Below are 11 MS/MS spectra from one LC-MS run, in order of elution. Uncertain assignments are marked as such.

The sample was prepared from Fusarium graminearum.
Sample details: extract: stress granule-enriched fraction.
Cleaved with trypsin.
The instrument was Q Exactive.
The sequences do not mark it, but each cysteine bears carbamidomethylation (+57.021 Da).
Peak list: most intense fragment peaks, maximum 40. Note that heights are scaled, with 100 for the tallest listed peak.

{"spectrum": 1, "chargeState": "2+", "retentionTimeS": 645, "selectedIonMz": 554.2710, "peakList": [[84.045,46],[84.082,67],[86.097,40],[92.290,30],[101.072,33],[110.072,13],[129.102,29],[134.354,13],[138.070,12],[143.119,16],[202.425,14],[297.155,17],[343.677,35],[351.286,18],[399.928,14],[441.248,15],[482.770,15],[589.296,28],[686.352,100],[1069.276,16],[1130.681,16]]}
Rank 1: no reliable match

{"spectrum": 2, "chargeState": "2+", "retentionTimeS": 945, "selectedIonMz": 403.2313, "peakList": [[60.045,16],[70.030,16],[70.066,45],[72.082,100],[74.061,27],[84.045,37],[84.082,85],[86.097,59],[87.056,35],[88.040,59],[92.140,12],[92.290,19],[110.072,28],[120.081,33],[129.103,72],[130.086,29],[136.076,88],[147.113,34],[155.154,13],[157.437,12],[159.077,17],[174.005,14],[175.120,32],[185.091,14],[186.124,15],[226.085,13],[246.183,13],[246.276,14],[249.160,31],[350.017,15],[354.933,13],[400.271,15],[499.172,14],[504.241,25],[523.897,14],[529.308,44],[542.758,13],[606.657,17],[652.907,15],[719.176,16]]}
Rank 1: no confident match

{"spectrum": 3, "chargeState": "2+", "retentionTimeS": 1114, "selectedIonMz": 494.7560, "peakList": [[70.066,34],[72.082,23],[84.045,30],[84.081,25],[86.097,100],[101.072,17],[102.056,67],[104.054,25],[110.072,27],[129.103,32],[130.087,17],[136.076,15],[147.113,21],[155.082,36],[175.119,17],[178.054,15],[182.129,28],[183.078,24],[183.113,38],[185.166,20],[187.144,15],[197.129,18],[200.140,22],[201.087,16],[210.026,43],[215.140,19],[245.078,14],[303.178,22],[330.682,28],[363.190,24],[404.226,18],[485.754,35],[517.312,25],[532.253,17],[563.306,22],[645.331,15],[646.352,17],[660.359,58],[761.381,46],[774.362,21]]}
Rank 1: LTELNDQR
P(correct): 0.85
Alternatives: none in contention
Modifications: none
Intensity explained: 34%
Cleavages seen: 5 of 7
Species: Gibberella zeae
Assignments:
- 86.097: L/I immonium
- 102.056: E immonium
- 485.754: precursor-H2O++
- 84.045: E-H2O immonium
- 303.178: y(2)
- 215.140: b(2)
- 197.129: b(2)-H2O
- 101.072: Q immonium
- 532.253: y(4)
- 175.119: y(1)
- 187.144: a(2)
- 645.331: y(5)

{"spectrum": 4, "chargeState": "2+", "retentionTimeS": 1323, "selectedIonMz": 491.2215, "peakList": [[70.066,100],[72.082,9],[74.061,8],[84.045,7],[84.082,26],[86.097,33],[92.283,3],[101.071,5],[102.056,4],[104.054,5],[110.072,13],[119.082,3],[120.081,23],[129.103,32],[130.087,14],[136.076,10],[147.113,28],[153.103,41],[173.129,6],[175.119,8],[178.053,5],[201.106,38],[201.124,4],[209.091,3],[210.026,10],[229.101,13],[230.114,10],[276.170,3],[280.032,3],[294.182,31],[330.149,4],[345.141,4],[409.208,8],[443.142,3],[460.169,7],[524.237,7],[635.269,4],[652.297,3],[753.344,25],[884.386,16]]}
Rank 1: none found

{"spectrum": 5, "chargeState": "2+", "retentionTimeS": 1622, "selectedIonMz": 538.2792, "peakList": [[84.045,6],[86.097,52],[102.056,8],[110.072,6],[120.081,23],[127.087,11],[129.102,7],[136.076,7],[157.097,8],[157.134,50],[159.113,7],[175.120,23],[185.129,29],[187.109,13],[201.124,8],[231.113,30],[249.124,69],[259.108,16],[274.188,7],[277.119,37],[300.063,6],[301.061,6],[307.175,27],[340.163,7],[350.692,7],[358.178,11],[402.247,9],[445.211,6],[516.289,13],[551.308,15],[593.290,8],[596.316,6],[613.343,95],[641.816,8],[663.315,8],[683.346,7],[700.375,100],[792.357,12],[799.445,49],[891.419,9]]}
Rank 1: EFVSPNQVR
P(correct): 0.99
Alternatives: none in contention
Modifications: none
Intensity explained: 66%
Cleavages seen: 7 of 8
Species: Gibberella zeae
Assignments:
- 700.375: y(6)
- 613.343: y(5)
- 249.124: a(2)
- 799.445: y(7)
- 277.119: b(2)
- 307.175: y(5)++
- 120.081: F immonium
- 175.120: y(1)
- 259.108: b(2)-H2O
- 187.109: internal-VS
- 516.289: y(4)
- 358.178: b(3)-H2O
- 402.247: y(3)
- 102.056: a(1)
- 683.346: y(6)-NH3
- 350.692: y(6)++
- 274.188: y(2)
- 159.113: internal-VS-CO
- 340.163: internal-PNQ
- 596.316: y(5)-NH3
- 84.045: E-H2O immonium
- 445.211: b(4)-H2O

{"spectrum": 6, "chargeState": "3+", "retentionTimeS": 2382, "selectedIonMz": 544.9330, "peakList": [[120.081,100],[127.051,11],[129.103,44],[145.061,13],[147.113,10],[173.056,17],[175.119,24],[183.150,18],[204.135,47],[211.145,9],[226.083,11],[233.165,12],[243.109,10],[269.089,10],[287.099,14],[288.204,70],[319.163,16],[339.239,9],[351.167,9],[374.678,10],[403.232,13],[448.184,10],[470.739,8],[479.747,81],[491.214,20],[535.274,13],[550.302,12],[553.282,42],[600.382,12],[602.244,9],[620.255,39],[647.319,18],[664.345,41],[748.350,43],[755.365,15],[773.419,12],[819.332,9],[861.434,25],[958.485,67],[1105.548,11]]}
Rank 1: unassigned

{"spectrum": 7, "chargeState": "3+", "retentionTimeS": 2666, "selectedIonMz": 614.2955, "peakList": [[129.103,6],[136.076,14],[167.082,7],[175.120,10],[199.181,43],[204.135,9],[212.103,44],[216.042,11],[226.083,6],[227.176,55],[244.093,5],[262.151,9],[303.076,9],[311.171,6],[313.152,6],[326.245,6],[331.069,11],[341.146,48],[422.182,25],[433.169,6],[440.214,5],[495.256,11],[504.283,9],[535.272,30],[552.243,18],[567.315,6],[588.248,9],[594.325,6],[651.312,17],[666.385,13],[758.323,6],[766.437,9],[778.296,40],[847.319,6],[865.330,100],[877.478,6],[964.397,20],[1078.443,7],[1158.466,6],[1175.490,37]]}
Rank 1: no confident match

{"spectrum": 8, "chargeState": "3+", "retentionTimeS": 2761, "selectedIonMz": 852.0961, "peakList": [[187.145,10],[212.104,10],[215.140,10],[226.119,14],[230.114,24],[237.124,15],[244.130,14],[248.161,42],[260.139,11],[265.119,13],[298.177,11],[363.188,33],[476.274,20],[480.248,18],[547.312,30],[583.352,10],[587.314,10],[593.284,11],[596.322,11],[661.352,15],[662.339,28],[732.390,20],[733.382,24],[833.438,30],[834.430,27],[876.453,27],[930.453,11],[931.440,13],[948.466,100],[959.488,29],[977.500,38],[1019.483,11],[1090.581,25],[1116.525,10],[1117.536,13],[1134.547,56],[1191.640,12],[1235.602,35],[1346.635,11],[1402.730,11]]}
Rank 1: not identified

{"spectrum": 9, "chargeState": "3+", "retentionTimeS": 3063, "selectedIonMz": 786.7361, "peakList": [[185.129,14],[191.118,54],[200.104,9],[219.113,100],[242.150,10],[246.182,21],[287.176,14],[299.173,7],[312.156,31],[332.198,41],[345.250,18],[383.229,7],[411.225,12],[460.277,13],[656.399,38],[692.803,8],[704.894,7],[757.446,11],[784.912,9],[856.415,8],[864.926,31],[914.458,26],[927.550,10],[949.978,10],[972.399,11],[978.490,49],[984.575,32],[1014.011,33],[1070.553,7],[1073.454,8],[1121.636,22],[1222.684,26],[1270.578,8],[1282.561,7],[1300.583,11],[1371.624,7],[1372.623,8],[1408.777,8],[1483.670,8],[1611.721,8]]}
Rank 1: not identified

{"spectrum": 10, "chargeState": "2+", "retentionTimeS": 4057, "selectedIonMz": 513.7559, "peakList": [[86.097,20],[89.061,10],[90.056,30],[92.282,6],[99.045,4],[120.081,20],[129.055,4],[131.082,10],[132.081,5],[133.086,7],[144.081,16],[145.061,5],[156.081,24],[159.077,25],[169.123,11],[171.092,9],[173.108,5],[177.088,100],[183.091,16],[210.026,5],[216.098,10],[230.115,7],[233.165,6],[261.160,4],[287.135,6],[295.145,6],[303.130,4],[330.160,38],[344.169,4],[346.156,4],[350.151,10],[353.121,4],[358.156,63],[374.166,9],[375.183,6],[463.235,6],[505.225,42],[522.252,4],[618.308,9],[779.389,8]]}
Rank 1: unknown

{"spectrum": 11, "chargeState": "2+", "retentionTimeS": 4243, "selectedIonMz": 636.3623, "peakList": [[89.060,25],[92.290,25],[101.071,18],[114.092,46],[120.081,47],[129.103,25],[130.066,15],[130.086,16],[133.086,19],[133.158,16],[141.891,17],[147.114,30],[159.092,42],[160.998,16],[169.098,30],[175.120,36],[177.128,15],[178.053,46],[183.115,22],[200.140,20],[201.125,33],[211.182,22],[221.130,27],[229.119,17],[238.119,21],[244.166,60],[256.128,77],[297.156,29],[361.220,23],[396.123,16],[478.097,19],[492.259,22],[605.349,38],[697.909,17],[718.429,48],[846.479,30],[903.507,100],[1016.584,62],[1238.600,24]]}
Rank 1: unassigned